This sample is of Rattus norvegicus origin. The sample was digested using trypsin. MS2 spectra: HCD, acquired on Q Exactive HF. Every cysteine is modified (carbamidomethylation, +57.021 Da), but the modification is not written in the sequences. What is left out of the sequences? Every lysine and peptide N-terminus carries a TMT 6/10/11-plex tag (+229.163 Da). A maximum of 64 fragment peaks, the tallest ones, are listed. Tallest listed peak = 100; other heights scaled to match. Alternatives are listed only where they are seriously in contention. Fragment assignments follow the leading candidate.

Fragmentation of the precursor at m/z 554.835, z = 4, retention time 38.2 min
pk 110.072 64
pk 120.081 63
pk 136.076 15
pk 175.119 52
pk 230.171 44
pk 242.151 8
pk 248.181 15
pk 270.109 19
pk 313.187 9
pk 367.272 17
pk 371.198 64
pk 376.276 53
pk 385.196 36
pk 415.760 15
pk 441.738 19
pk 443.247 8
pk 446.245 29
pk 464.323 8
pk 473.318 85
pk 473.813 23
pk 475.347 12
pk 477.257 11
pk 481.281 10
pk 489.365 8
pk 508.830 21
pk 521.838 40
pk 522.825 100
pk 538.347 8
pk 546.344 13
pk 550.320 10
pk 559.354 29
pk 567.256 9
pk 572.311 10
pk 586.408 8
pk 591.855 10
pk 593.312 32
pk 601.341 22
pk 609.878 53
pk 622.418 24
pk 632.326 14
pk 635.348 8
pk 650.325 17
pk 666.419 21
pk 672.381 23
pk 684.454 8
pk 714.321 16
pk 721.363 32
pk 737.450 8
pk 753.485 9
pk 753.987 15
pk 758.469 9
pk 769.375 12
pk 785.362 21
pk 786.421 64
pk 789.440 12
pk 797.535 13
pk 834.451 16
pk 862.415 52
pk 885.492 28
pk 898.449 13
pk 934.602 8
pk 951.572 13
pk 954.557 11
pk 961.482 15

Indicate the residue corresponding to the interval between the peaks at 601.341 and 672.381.
The difference is 71.040, which corresponds to alanine (A), residue mass 71.037.

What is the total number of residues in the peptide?
14 amino acid residues.

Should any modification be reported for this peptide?
None.

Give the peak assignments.
786.421: b(5), 609.878: y(7)^2+, 376.276: y(1), 230.171: whole tag, 559.354: y(6)^2+, 885.492: b(6), 672.381: b(4), 601.341: b(3), 666.419: y(8)^2+, 508.830: y(5)^2+, 367.272: y(2)^2+

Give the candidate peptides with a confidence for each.
* ELEANVLTTAPDKK (prob. 0.99)